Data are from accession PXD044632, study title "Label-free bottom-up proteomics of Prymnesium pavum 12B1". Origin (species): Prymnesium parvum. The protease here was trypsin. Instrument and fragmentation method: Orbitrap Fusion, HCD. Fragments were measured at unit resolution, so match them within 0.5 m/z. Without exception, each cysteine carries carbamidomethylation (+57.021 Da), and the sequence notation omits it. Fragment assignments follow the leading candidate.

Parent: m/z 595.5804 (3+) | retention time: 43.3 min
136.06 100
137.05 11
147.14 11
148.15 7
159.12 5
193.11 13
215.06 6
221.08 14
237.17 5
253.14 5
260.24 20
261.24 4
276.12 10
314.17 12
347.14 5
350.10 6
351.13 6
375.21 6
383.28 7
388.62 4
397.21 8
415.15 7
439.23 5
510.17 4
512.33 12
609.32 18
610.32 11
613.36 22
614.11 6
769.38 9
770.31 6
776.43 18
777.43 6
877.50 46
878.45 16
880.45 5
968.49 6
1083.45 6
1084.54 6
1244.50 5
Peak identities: y_1 147.14, y_2 260.24, y_3 375.21, y_4 512.33, y_5 609.32, y_6 769.38, y_8 968.49, y_9 1083.45, y_10 3+ 415.15, b_2 221.08, y_7-NH3 880.45, y_10-H2O 2+ 613.36, a_2 193.11, imm Y 136.06, y_6 iso1 770.31
Leading candidate: YGTGYCDAQCPHDLK
How sure: 0.99
Modified residues: only the fixed ones | Elemental formula: C75H109N21O26S2 | Calculated monoisotopic mass: 1783.7294 Da | Error: -5.6 ppm | Intensity explained: 53% | Backbone bonds with an ion: 10 of 14 | Observed mass: 1783.719 Da